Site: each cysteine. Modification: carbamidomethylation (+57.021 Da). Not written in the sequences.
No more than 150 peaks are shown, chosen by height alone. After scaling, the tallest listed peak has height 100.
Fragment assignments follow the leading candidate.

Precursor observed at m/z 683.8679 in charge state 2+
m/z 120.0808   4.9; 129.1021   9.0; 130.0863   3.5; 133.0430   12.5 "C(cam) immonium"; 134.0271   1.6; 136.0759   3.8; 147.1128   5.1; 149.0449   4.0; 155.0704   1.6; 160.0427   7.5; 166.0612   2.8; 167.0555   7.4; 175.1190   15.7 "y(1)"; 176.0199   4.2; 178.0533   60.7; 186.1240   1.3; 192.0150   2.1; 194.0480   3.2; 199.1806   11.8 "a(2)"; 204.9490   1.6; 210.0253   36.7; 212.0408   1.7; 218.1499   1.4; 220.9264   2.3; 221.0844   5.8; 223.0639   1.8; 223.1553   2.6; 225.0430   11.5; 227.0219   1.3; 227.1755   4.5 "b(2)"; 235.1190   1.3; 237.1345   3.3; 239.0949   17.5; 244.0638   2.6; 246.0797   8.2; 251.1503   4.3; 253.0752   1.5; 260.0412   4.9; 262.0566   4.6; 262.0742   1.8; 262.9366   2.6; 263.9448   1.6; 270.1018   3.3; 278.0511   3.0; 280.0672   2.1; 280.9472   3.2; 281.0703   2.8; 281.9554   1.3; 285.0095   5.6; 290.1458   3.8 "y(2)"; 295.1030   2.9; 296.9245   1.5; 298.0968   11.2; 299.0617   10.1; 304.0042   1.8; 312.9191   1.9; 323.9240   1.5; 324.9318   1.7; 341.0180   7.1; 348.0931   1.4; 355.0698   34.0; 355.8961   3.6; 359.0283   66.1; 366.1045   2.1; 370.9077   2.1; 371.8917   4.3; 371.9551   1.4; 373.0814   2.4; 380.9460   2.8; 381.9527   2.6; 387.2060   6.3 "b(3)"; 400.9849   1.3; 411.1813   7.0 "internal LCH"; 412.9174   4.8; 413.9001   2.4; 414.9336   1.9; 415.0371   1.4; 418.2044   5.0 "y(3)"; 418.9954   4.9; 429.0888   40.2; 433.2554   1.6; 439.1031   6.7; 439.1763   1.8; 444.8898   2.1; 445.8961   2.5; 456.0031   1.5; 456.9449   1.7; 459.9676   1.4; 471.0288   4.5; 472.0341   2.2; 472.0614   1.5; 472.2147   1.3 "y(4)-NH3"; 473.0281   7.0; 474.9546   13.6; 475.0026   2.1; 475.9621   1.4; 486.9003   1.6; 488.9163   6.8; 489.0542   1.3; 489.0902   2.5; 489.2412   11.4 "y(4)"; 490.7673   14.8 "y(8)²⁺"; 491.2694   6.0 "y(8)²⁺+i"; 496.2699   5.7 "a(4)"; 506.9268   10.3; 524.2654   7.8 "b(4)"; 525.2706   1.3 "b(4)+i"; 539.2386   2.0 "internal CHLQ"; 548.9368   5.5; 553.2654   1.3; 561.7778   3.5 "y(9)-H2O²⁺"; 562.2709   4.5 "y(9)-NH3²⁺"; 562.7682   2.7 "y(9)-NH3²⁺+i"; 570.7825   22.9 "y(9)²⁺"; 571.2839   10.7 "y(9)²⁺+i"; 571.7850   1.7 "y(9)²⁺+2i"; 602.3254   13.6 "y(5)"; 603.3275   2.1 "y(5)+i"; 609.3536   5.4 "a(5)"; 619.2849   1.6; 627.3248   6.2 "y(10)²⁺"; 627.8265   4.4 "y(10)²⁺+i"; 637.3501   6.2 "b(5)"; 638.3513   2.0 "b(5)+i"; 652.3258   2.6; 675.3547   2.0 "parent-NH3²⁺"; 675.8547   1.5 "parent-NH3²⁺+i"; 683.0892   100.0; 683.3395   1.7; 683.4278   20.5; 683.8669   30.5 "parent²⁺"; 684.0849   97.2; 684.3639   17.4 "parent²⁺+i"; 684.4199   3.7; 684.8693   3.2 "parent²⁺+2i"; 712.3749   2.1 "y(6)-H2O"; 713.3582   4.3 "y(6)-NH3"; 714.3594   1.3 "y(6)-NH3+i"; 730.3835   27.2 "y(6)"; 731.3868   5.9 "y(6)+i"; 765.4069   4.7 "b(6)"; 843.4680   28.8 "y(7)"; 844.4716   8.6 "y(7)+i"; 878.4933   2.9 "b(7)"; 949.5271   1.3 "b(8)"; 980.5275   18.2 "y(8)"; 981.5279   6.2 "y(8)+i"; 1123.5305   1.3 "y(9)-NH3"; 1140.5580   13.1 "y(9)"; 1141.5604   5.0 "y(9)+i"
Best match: LLCHLQLAQDR
How sure: 99%
Alternatives: -
Mass error: +1.9 ppm | Explained intensity: 33% | Bonds covered: 10 of 10 | Protein match: Cyclin-I2 (CCNI2, Q6ZMN8) | Location: 122-132 | Observed mass: 1365.721 Da

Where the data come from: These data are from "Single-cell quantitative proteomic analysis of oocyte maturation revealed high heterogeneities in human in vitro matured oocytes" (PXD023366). Organism: Homo sapiens. Recorded for this sample: material: oocyte (single cell); time: metaphase II; treatment: in vitro maturation. The proteins had been digested by trypsin. Run on Q Exactive HF, fragmented with HCD.